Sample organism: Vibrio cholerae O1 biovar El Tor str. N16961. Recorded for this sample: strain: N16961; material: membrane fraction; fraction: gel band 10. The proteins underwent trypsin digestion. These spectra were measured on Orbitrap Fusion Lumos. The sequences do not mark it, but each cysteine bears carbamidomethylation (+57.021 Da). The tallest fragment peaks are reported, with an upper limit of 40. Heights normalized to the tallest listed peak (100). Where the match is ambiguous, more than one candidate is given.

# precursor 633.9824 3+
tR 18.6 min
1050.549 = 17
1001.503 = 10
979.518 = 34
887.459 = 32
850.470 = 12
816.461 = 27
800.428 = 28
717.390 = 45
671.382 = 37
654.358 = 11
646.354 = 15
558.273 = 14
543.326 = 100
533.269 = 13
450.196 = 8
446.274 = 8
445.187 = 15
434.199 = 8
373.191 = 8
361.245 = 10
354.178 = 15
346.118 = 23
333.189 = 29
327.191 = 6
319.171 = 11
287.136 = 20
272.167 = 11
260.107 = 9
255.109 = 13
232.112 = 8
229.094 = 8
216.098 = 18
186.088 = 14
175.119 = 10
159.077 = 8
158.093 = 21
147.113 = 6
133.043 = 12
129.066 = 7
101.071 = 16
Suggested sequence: NACVLLNNNSEQPIGTR [99%]
Molecular formula: C77H130N26O28S; Theoretical neutral mass: 1898.9269 Da; Explained intensity: 61%; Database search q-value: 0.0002; Protein: Large ribosomal subunit protein uL14 (rplN, Q9KNZ4); Residues: 82-98; Species: Vibrio cholerae; Observed mass: 1898.925 Da; Order not shown by the fragments: N1-A2, L6-N8, G15-T16
Explained peaks: imm Q at 101.071, imm C(cam) at 133.043, a2 at 158.093, internal GT at 159.077, y1 at 175.119, b2 at 186.088, internal NN at 229.094, internal CV-CO at 232.112, internal CV at 260.107, y5(2+) at 272.167, y6-H2O(2+) at 327.191, y3 at 333.189, b3 at 346.118, internal CVL at 373.191, b4 at 445.187, y4 at 446.274, y5 at 543.326, b5 at 558.273, y6-NH3 at 654.358, y6 at 671.382, y7 at 800.428, y8 at 887.459, y9 at 1001.503